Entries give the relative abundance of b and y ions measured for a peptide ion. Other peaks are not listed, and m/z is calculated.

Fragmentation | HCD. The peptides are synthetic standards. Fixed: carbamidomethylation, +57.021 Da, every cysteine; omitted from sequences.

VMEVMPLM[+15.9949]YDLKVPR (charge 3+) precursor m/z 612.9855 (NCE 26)
• 231.1162 25 = b2
• 272.1717 8 = y2
• 360.1588 28 = b3
• 371.2401 4 = y3
• 459.2272 8 = b4
• 499.3351 2 = y4
• 519.2761 4 = y8++
• 575.8181 3 = y9++
• 590.2676 2 = b5
• 612.4191 3 = y5
• 624.3445 100 = y10++
• 689.8647 63 = y11++
• 727.4461 2 = y6
• 739.3989 35 = y12++
• 803.9202 58 = y13++
• 869.4404 10 = y14++
• 890.5094 4 = y7
• 1037.5448 2 = y8
• 1247.6816 7 = y10

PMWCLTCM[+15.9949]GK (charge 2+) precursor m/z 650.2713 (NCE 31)
• 147.1128 19 = y1
• 204.1343 14 = y2
• 229.1005 95 = b2
• 351.1697 18 = y3
• 415.1798 24 = b3
• 443.1850 2 = y7++
• 511.2003 27 = y4
• 536.2247 10 = y8++
• 575.2105 15 = b4
• 612.2480 50 = y5
• 688.2946 7 = b5
• 725.3320 46 = y6
• 789.3422 2 = b6
• 885.3627 71 = y7
• 1071.4420 100 = y8
• 1202.4825 25 = y9

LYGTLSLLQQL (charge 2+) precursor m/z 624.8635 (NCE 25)
• 132.1019 35 = y1
• 260.1605 100 = y2
• 277.1547 34 = b2
• 334.1761 18 = b3
• 388.2191 44 = y3
• 435.2238 25 = b4
• 501.3031 22 = y4
• 548.3079 23 = b5
• 635.3399 22 = b6
• 701.4192 27 = y6
• 748.4240 71 = b7
• 814.5033 12 = y7
• 861.5081 41 = b8
• 972.5724 26 = y9
• 989.5666 41 = b9
• 1117.6252 25 = b10

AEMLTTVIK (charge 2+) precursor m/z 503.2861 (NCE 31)
• 147.1128 9 = y1
• 201.0870 77 = b2
• 260.1969 13 = y2
• 332.1275 11 = b3
• 359.2653 6 = y3
• 460.3130 14 = y4
• 561.3607 51 = y5
• 674.4447 54 = y6
• 805.4852 100 = y7
• 934.5278 6 = y8

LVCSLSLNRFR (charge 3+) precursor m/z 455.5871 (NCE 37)
• 175.1190 26 = y1
• 213.1598 11 = b2
• 296.6693 1 = y4++
• 322.1874 14 = y2
• 353.2114 3 = y5++
• 373.1904 2 = b3
• 396.7274 11 = y6++
• 453.2694 11 = y7++
• 478.2885 3 = y3
• 496.7854 30 = y8++
• 522.2869 3 = b9++
• 573.3065 8 = b5
• 576.8008 100 = y9++
• 592.3314 3 = y4
• 626.3350 19 = y10++
• 705.4155 3 = y5
• 792.4475 7 = y6
• 905.5316 3 = y7
• 992.5636 2 = y8

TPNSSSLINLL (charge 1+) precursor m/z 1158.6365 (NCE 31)
• 400.1827 62 = b4
• 487.2147 34 = b5
• 574.2467 62 = b6
• 687.3308 98 = b7
• 800.4149 100 = b8
• 914.4578 88 = b9
• 1027.5419 74 = b10

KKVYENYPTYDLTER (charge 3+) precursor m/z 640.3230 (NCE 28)
• 129.1022 11 = b2++
• 175.1190 7 = y1
• 257.1972 4 = b2
• 304.1616 3 = y2
• 356.2656 8 = b3
• 381.7109 4 = b6++
• 398.6954 5 = y6++
• 405.2092 17 = y3
• 463.2425 17 = b7++
• 497.7456 90 = y8++
• 511.7689 8 = b8++
• 518.2933 26 = y4
• 562.2928 7 = b9++
• 579.2773 8 = y9++
• 633.3203 47 = y5
• 648.3715 7 = b5
• 701.3379 9 = b11++
• 762.4145 25 = b6
• 796.3835 60 = y6
• 897.4312 51 = y7
• 925.4778 48 = b7
• 994.4840 100 = y8
• 1123.5782 4 = b9

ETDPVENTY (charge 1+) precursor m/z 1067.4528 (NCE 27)
• 182.0812 2 = y1
• 231.0975 5 = b2
• 283.1288 11 = y2
• 346.1245 19 = b3
• 397.1718 10 = y3
• 443.1772 18 = b4
• 526.2144 15 = y4
• 542.2457 52 = b5
• 625.2828 5 = y5
• 671.2883 73 = b6
• 722.3356 100 = y6
• 785.3312 33 = b7
• 837.3625 10 = y7
• 886.3788 34 = b8

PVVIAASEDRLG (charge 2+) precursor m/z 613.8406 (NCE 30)
• 197.1284 100 = b2
• 296.1969 90 = b3
• 345.2245 9 = y3
• 409.2809 18 = b4
• 460.2514 8 = y4
• 480.3181 11 = b5
• 519.7825 3 = b10++
• 551.3552 4 = b6
• 576.3246 2 = b11++
• 589.2940 6 = y5
• 676.3260 26 = y6
• 747.3632 49 = y7
• 818.4003 82 = y8
• 931.4843 61 = y9
• 1030.5527 61 = y10
• 1129.6212 8 = y11